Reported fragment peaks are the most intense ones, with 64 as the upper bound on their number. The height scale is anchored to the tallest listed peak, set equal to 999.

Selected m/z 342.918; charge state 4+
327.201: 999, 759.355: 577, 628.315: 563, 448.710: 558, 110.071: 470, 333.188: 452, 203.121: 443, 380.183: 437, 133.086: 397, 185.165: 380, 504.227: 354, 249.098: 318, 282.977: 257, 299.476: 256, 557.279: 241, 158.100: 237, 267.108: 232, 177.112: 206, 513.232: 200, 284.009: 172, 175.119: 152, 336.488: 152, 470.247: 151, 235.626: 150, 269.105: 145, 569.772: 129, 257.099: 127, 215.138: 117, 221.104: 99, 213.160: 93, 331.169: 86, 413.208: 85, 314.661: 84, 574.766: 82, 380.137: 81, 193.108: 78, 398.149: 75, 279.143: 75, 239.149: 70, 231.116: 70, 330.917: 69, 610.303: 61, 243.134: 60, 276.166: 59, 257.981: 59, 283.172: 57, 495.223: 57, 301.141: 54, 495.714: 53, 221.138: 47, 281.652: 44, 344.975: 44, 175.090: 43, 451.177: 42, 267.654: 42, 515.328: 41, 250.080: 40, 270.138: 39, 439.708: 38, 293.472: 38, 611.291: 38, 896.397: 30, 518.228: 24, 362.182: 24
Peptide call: MVIEHMASHGTR, probability 99%
PTMs: none
Molecular formula: C56H93N19O17S2
Matched intensity: 66%
Backbone bonds with an ion: 11 of 11
Source protein: Thioredoxin reductase 2, mitochondrial (TXNRD2, Q9NNW7)
Measured neutral mass: 1367.643 Da
Order not shown by the fragments: none
Fragment annotation:
327.201: 999 "n/a", 759.355: 577 "y7", 628.315: 563 "y6", 448.710: 558 "y8++", 110.071: 470 "imm H", 333.188: 452 "y3", 203.121: 443 "a2", 380.183: 437 "y7++", 133.086: 397 "n/a", 185.165: 380 "internal VI-CO", 504.227: 354 "y9-H2O++", 249.098: 318 "internal EH-H2O", 282.977: 257 "n/a", 299.476: 256 "y8+++", 557.279: 241 "y5", 158.100: 237 "n/a", 267.108: 232 "internal EH", 177.112: 206 "n/a", 513.232: 200 "y9++", 284.009: 172 "n/a", 175.119: 152 "y1", 336.488: 152 "n/a", 470.247: 151 "y4", 235.626: 150 "y4++", 269.105: 145 "internal HM", 569.772: 129 "y10++", 257.099: 127 "n/a", 215.138: 117 "internal IE-CO", 221.104: 99 "n/a", 213.160: 93 "internal VI", 331.169: 86 "n/a", 413.208: 85 "y11+++", 314.661: 84 "y6++", 574.766: 82 "n/a", 380.137: 81 "internal EHM-H2O", 193.108: 78 "n/a", 398.149: 75 "internal EHM", 279.143: 75 "y5++", 239.149: 70 "n/a", 231.116: 70 "b2", 330.917: 69 "n/a", 610.303: 61 "b5", 243.134: 60 "internal IE", 276.166: 59 "y2", 257.981: 59 "n/a", 283.172: 57 "n/a", 495.223: 57 "n/a", 301.141: 54 "n/a", 495.714: 53 "n/a", 221.138: 47 "n/a", 281.652: 44 "n/a", 344.975: 44 "n/a", 175.090: 43 "n/a", 451.177: 42 "n/a", 267.654: 42 "n/a", 515.328: 41 "n/a", 250.080: 40 "n/a", 270.138: 39 "y5-H2O++", 439.708: 38 "y8-H2O++", 293.472: 38 "n/a", 611.291: 38 "y6-NH3", 896.397: 30 "n/a", 518.228: 24 "n/a", 362.182: 24 "n/a"

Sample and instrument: The sample originates from Homo sapiens. Peptides were fragmented with HCD.